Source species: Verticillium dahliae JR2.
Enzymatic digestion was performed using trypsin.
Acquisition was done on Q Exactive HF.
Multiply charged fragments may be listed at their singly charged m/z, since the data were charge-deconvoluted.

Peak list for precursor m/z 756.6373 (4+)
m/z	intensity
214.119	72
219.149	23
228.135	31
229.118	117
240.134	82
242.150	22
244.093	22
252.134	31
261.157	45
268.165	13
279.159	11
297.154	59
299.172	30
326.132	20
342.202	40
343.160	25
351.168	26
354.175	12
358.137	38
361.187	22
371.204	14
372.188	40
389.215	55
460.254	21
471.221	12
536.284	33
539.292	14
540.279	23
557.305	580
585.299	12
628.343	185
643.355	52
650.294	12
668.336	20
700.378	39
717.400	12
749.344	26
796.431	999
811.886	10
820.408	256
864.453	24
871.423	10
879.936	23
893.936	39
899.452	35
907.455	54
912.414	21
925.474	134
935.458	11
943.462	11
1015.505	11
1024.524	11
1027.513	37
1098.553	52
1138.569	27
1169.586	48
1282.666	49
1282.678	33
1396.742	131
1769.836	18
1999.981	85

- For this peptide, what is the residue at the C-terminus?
  Lysine (K).

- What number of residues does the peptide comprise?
  29 residues in total.

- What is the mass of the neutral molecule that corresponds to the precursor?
  3022.520 Da, found by subtracting 1.00728 from the m/z and multiplying the difference by 4.

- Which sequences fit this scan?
  DLIQKHEYAALNAGDFVNVEPAAPAQGGK
Certainty: confident
Could also be: none close

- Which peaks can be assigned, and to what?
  [(214.119, "internal VN"), (228.135, "internal LN"), (229.118, "b2"), (240.134, "internal PAA"), (242.150, "internal IQ"), (244.093, "internal AGD"), (261.157, "y3"), (279.159, "y6^2"), (297.154, "internal PAQ"), (299.172, "internal ALN"), (342.202, "b3"), (343.160, "internal NVE"), (354.175, "internal PAQG"), (358.137, "internal NAGD"), (361.187, "internal FVN"), (371.204, "y4-H2O"), (372.188, "y4-NH3"), (389.215, "y4"), (460.254, "y5"), (536.284, "internal PAAPAQ"), (540.279, "y6-NH3"), (557.305, "y6"), (585.299, "b10^2"), (628.343, "y7"), (717.400, "b6-H2O"), (796.431, "y9"), (811.886, "b15-NH3^2"), (820.408, "b15^2"), (864.453, "b7"), (871.423, "y18^2"), (893.936, "b16^2"), (907.455, "y10-H2O"), (925.474, "y10"), (943.462, "b17^2"), (1024.524, "y11"), (1027.513, "b8"), (1098.553, "b9"), (1138.569, "y12"), (1169.586, "b10"), (1282.666, "b24^2"), (1282.678, "b11"), (1396.742, "b12"), (1769.836, "b16-NH3"), (1999.981, "b18")]

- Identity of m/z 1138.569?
  That peak, m/z 1138.569, is y12: the last 12 residues (NVEPAAPAQGGK), charge 1+.

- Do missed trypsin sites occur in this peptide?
  The count is 1, after K5.

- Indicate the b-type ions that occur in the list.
  b2, b3, b7, b8, b9, b10, b11, b12, b15, b16, b17, b18 and b24.

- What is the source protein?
  Uncharacterized protein (BJF96_g7882, A0A2J8EBQ9), residues 148 to 176.